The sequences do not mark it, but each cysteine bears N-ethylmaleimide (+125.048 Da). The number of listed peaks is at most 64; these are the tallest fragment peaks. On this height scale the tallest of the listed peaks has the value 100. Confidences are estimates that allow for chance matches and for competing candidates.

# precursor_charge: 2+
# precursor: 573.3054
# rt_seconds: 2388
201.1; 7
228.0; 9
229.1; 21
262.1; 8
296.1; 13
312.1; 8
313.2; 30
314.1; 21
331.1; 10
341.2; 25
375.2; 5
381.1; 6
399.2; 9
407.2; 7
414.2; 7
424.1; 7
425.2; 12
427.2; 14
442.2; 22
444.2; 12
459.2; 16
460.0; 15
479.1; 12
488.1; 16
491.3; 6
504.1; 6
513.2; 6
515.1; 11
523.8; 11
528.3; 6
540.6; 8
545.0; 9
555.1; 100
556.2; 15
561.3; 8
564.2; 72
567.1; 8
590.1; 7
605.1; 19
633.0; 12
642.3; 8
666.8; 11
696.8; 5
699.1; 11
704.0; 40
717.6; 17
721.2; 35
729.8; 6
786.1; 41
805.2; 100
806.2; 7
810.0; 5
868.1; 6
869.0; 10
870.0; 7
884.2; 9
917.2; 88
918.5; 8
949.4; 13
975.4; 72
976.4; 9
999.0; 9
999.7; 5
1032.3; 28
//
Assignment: GIGLTAEEIDK (confidence 99%)
Chemical formula: C49H84N12O19 | Calculated monoisotopic mass: 1144.5976 Da | Precursor error: -1.2 ppm | Neutral mass: 1144.596 Da
Assignments:
| m/z | ion |
|---|---|
| 228.0 | b3 |
| 262.1 | y2 |
| 341.2 | b4 |
| 375.2 | y3 |
| 414.2 | a5 |
| 424.1 | b5-H2O |
| 442.2 | b5 |
| 488.1 | y9²⁺ |
| 504.1 | y4 |
| 513.2 | b6 |
| 545.0 | y10²⁺ |
| 564.2 | precursor-H2O²⁺ |
| 642.3 | b7 |
| 805.2 | y7 |
| 806.2 | y7+i |
| 918.5 | y8 |
| 975.4 | y9 |
| 976.4 | y9+i |

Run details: Enzyme used for proteolysis: trypsin. MS/MS on Orbitrap Fusion Lumos, fragmentation by CID. Fragments were measured at unit resolution, so match them within 0.5 m/z.